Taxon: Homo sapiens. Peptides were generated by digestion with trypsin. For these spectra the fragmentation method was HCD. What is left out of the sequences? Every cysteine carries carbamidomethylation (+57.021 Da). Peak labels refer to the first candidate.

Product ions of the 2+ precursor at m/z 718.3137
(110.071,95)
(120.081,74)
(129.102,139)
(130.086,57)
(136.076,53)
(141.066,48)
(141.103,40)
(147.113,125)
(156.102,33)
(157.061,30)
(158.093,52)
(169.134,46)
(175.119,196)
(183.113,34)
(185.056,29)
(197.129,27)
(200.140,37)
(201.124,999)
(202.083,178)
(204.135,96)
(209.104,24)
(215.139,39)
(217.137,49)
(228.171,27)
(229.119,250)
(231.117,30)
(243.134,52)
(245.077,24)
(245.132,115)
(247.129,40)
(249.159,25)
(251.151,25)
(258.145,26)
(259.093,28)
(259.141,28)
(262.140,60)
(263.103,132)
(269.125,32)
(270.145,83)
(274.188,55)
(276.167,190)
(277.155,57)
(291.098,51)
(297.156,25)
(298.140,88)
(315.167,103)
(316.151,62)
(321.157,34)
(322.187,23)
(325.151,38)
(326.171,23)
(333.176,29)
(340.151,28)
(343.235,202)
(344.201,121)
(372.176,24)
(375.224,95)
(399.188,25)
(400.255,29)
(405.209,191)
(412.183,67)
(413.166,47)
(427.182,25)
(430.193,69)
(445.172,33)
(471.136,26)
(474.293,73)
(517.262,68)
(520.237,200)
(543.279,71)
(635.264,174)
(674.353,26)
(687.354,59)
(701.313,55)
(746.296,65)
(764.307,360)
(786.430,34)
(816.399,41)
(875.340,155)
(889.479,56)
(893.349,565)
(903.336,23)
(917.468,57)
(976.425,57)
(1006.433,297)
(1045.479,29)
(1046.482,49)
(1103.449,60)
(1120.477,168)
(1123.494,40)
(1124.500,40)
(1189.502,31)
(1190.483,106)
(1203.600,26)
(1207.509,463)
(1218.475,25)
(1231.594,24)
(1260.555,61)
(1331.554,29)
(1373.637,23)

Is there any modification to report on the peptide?
Yes: deamidation on N8.

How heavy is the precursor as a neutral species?
It comes to 1434.613 Da, via (m/z − 1.00728) × 2.

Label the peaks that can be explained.
y1 +R (175.119), y2 +T (276.167), y3 +E (405.209), y4 +D (520.237), y5 +N[+0.9840] (635.264), y6 +E (764.307), y7 +E (893.349), y8 +L (1006.433), y9 +N (1120.477), y10 +S (1207.509), b2 +DI (229.119), b3 +S (316.151), b4 +N (430.193), b5 +L (543.279), y1-17 (158.093), y2-17 (259.141), y6-18 (746.296), y7-18 (875.340), y9-17 (1103.449), y10-18 (1189.502), y10-17 (1190.483), b3-18 (298.140), b4-18 (412.183), b4-17 (413.166), a2 (201.124), internal SN (202.083), internal LE-28 (215.139), internal LE (243.134), internal EN[+0.9840] (245.077), internal EE (259.093), internal ISN-18 (297.156), internal ISN (315.167), internal LEE (372.176)

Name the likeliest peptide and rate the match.
* DISNLEEN[+0.9840]DETR (confidence 99%)

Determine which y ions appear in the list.
y1, y2, y3, y4, y5, y6, y7, y8, y9 and y10.

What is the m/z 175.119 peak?
m/z 175.119 is due to y1, that is, the last residue (R), charge 1+.

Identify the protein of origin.
Sodium-dependent neutral amino acid transporter SLC6A17 (SLC6A17, Q9H1V8), residues 663 to 674.

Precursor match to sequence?
The m/z calculates to 718.3128, so the error is +1.3 ppm.